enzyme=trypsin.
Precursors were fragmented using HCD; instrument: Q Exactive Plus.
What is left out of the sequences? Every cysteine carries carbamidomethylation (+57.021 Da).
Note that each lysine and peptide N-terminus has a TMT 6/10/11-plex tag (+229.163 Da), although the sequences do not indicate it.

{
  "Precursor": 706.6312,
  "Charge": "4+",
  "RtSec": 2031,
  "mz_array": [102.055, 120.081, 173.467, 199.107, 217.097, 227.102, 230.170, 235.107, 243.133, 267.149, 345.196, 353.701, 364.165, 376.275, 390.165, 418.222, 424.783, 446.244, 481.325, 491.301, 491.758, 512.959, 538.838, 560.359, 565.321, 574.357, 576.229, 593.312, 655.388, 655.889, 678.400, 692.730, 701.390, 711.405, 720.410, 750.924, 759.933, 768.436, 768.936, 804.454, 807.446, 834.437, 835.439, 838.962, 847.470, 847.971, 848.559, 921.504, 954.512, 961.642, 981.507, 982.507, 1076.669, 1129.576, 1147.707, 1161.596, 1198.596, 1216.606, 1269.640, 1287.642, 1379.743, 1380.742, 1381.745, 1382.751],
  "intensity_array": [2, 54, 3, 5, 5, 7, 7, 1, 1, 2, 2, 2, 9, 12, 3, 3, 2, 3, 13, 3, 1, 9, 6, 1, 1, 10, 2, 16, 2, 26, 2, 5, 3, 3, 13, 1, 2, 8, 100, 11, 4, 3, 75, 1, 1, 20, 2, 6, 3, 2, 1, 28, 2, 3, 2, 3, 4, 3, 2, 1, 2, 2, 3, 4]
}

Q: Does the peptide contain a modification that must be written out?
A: None.

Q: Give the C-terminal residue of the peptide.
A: Residue: lysine (K).

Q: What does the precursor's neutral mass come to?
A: The expression (m/z − 1.00728) × 4 evaluates to 2822.496 Da.

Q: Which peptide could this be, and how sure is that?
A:
1. DTFLEFFSAPEYADLKDK (99%)

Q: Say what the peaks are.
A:
| m/z | ion |
|---|---|
| 376.28 | y1 |
| 491.30 | y2 |
| 848.56 | y3 |
| 424.78 | y3^2 |
| 961.64 | y4 |
| 481.33 | y4^2 |
| 1076.67 | y5 |
| 538.84 | y5^2 |
| 1147.71 | y6 |
| 574.36 | y6^2 |
| 655.89 | y7^2 |
| 720.41 | y8^2 |
| 768.94 | y9^2 |
| 512.96 | y9^3 |
| 804.45 | y10^2 |
| 847.97 | y11^2 |
| 921.50 | y12^2 |
| 345.20 | b1 |
| 446.24 | b2 |
| 593.31 | b3 |
| 835.44 | b5 |
| 982.51 | b6 |
| 1129.58 | b7 |
| 1216.61 | b8 |
| 1287.64 | b9 |
| 711.41 | y8-H2O^2 |
| 759.93 | y9-H2O^2 |
| 838.96 | y11-H2O^2 |
| 1198.60 | b8-H2O |
| 1269.64 | b9-H2O |
| 565.32 | a3 |
| 807.45 | a5 |
| 954.51 | a6 |
| 199.11 | internal PE-CO |
| 217.10 | internal FS-H2O |
| 227.10 | internal PE |
| 235.11 | internal FS |
| 243.13 | internal LE |
| 390.17 | internal PEY |
| 576.23 | internal PEYAD |
| 102.06 | immonium E |
| 120.08 | immonium F |
| 230.17 | tag ion |

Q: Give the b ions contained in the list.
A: b1, b2, b3, b5, b6, b7, b8 and b9.

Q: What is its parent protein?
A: Peptidase M1 leukotriene A4 hydrolase/aminopeptidase C-terminal domain-containing protein (CTHT_0062520, G0SE57, Chaetomium thermophilum), residues 425 to 442.